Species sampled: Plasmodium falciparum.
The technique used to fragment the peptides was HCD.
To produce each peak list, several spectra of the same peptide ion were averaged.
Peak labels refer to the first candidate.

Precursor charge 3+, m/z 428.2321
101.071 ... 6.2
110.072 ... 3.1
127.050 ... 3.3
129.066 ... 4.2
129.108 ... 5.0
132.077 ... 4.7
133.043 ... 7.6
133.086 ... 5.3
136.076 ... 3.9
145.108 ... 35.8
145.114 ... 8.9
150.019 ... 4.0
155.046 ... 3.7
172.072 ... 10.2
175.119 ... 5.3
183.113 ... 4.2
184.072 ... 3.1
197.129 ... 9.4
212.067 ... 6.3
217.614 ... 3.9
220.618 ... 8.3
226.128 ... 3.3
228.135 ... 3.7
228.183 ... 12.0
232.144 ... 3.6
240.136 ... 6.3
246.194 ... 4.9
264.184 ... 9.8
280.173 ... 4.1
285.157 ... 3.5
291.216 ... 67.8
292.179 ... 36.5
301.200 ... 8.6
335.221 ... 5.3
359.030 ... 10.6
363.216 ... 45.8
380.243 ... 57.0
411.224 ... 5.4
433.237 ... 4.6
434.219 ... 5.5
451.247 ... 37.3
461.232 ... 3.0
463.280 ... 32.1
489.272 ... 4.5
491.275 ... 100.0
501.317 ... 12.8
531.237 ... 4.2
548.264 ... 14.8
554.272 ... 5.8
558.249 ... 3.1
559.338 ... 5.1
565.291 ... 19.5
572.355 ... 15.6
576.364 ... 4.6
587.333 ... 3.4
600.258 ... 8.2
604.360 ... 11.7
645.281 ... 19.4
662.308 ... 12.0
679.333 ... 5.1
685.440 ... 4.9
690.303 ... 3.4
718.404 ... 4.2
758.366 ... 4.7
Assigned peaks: 291.216 y1 +K[iTRAQ4plex] | 451.247 y2 +C[Carbamidomethyl] | 226.128 y2++ | 565.291 y3 +N | 679.333 y4 +N | 292.179 b1 +[iTRAQ4plex]-F | 363.216 b2 +A | 491.275 b3 +Q | 604.360 b4 +L | 718.404 b5 +N | 433.237 y2-H2O | 434.219 y2-NH3 | 217.614 y2-NH3++ | 548.264 y3-NH3 | 662.308 y4-NH3 | 587.333 b4-NH3 | 264.184 a1 | 335.221 a2 | 463.280 a3 | 576.364 a4 | 228.135 internal-LN | 101.071 Imm-Q | 133.043 Imm-C(cam) | 145.108 tag ion
Leading candidate: [iTRAQ4plex]-FAQLNNC[Carbamidomethyl]K[iTRAQ4plex]
Match confidence: confident, 99%
Mods: an iTRAQ 4-plex tag on the N-terminus, carbamidomethylation on C7 and an iTRAQ 4-plex tag on K8; Bond coverage: 7 of 7; Order taken from the database: none